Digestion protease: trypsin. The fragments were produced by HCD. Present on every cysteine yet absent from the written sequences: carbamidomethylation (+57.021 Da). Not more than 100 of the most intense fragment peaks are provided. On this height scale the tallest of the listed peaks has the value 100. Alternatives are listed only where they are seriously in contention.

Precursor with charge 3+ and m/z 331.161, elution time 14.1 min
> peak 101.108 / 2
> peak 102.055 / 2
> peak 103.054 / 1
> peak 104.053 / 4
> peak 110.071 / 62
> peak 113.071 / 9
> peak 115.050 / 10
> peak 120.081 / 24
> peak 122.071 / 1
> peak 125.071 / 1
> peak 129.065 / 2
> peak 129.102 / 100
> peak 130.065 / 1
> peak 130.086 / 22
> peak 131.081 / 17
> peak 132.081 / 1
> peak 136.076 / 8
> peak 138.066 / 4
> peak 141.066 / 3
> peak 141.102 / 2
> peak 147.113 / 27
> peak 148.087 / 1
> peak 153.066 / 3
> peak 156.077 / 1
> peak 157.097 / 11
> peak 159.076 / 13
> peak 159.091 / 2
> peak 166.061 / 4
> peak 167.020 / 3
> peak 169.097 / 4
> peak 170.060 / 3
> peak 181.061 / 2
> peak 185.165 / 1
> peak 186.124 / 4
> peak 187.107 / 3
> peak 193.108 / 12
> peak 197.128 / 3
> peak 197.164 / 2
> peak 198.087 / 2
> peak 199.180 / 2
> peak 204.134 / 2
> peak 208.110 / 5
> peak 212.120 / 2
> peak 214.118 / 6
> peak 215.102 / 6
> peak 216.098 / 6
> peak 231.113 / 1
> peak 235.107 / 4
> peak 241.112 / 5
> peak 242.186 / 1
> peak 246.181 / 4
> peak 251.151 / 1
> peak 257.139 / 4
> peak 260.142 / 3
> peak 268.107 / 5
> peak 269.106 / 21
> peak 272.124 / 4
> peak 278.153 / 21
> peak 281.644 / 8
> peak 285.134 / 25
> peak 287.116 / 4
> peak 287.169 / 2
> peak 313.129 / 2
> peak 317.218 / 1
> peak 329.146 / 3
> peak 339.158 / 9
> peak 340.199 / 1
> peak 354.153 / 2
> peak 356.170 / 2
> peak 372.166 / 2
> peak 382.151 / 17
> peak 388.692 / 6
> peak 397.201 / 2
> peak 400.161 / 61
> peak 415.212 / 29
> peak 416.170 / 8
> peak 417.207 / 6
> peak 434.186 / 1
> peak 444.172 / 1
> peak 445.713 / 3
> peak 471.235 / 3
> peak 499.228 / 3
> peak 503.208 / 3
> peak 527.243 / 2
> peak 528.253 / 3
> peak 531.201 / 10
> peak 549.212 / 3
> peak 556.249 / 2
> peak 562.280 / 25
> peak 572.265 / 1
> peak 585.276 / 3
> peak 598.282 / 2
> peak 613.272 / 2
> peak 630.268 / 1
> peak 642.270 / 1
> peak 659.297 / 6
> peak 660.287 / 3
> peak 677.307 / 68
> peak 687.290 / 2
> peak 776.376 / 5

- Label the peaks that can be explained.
  147.113 y1 +K, 278.153 y2 +M, 415.212 y3 +H, 208.110 y3^2, 562.280 y4 +F, 281.644 y4^2, 677.307 y5 +D, 339.158 y5^2, 776.376 y6 +V, 388.692 y6^2, 445.713 y8^2 +GG, 159.076 b2 +TG, 216.098 b3 +G, 129.102 y1-H2O, 130.086 y1-NH3, 260.142 y2-H2O, 397.201 y3-H2O, 659.297 y5-H2O, 141.066 b2-H2O, 198.087 b3-H2O, 131.081 a2, 115.050 internal GG, 157.097 internal GV, 187.107 internal VD-CO, 214.118 internal GGV, 215.102 internal VD, 241.112 internal HM-CO, 257.139 internal FH-CO, 269.106 internal HM, 272.124 internal GVD, 285.134 internal FH, 329.146 internal GGVD, 400.161 internal DFH, 499.228 internal VDFH, 531.201 internal DFHM, 101.108 imm K, 104.053 imm M, 110.071 imm H, 120.081 imm F

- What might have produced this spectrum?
  1. TGGVDFHMK [99%]

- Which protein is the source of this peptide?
  Nucleolar protein 8 (NOL8, Q76FK4), residues 120 to 128.

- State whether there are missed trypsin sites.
  Zero missed sites.

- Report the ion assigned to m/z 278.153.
  The peak at m/z 278.153 belongs to y2, i.e. the last 2 residues (MK), charge 1+.